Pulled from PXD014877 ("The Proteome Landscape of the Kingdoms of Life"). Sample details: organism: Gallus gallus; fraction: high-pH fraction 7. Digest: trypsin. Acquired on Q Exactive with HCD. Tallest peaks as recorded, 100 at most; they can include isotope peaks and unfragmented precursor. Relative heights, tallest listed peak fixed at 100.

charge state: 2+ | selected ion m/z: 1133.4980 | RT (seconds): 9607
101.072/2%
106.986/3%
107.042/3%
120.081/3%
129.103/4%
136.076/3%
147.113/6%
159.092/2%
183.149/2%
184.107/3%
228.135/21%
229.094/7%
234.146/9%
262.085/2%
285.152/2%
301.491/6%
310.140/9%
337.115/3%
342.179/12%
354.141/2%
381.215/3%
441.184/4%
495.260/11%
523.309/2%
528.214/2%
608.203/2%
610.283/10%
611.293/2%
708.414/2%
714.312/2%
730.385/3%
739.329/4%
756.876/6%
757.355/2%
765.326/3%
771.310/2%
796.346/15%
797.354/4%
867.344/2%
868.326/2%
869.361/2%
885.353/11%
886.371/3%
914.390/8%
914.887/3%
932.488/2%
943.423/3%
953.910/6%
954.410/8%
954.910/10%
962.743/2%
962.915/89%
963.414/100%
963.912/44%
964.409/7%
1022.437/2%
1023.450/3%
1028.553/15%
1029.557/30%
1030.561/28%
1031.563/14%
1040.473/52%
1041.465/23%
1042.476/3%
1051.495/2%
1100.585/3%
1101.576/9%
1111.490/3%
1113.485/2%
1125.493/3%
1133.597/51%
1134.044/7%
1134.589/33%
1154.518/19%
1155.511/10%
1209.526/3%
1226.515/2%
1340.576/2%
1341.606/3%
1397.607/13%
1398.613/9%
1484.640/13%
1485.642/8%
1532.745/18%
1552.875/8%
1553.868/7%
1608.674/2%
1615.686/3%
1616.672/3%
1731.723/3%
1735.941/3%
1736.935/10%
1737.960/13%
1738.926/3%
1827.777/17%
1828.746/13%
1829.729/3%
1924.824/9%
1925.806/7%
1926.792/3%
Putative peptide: INNPPDMSGWNPFGEDNFSK - confident, 99%
Chemical formula: C100H140N26O33S | Explained intensity: 57% | Protein: non-specific serine/threonine protein kinase (BMP2K, E1C764) | Species: Gallus gallus | Residues the ladder does not order: I1-N2, P5-D6, G9-W10
Assigned peaks: y17++ M+1 at 963.414; y17++ at 962.915; y9 at 1040.473; y17++ M+2 at 963.912; b2 at 228.135; y10 at 1154.518; y16 at 1827.777; y7 at 796.346; y12 at 1397.607; y13 at 1484.640; b3 at 342.179; y4 at 495.260; y17-H2O++ M+2 at 954.910; y5 at 610.283; y2 at 234.146; y17 at 1924.824; y12 M+1 at 1398.613; internal PPD at 310.140; y17-H2O++ M+1 at 954.410; y13 M+1 at 1485.642; y16++ at 914.390; y17++ M+3 at 964.409; internal NN at 229.094; y17-H2O++ at 953.910; y1 at 147.113; y1-H2O at 129.103; internal PPDM at 441.184; y7 M+1 at 797.354; y6 at 739.329; y16++ M+1 at 914.887; y9-NH3 at 1023.450; b7-NH3 at 765.326; y14 at 1615.686; y3 at 381.215; y8 at 943.423; imm(F) at 120.081; b11 at 1226.515; imm(W) at 159.092; y5 M+1 at 611.293; internal PPDMS at 528.214